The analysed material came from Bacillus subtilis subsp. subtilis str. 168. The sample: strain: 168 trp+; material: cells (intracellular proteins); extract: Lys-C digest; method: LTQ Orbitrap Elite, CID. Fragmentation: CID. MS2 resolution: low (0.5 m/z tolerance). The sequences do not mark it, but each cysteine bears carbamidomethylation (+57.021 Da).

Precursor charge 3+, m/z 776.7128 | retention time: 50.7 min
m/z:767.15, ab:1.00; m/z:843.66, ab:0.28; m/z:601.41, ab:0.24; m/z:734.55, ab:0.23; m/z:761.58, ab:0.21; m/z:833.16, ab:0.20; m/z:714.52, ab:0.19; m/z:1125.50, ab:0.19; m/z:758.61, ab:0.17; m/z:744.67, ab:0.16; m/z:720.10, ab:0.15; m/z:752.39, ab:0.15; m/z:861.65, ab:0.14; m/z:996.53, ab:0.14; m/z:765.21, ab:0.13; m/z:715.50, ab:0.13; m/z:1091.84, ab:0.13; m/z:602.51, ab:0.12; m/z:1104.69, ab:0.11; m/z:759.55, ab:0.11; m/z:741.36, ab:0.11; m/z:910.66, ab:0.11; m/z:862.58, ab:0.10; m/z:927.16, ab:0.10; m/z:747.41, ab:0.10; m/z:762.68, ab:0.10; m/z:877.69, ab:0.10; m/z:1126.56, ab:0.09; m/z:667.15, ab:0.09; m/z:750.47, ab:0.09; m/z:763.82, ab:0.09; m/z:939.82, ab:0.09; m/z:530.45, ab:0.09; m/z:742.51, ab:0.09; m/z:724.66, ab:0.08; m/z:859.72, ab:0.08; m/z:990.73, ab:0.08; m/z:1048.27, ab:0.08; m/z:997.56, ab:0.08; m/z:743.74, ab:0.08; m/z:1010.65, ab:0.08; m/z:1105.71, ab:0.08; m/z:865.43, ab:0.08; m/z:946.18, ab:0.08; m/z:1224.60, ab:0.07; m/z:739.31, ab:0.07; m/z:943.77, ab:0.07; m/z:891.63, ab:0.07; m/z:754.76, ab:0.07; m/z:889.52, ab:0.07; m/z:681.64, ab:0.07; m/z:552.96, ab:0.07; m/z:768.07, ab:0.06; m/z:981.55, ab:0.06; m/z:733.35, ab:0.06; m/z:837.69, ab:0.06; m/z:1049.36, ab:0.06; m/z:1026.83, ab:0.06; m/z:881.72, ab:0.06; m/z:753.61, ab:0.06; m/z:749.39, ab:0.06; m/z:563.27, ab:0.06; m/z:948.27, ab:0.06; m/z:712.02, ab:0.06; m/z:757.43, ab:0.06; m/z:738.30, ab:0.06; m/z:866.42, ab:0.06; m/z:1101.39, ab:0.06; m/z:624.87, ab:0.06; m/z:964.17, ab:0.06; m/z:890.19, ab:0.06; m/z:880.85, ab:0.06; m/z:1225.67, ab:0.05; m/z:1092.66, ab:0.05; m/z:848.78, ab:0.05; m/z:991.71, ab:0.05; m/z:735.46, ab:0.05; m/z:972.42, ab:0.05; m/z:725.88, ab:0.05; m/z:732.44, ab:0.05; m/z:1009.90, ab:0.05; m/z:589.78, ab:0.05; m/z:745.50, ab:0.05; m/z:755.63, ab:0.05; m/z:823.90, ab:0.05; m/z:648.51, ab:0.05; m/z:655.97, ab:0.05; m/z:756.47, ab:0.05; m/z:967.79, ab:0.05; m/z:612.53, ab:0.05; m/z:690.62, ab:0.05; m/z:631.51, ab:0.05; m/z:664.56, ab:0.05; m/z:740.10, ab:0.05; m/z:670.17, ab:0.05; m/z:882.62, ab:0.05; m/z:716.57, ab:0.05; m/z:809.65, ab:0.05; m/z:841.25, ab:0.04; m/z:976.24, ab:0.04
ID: (+26.02)-SFRGYDEDEVNEFLAQVRK
Confidence: 70%
Precursor neutral mass: 2327.117 Da
Peaks accounted for: 530.45 (y4), 601.41 (y5), 714.52 (y6), 861.65 (y7), 990.73 (y8), 1104.69 (y9), 667.15 (y11^2), 724.66 (y12^2), 752.39 (b6), 996.53 (b8), 1125.50 (b9), 1224.60 (b10), 734.55 (b12^2), 1091.84 (b18^2), 991.71 (y8 iso1), 997.56 (b8 iso1), 1105.71 (y9 iso1), 1126.56 (b9 iso1), 1225.67 (b10 iso1)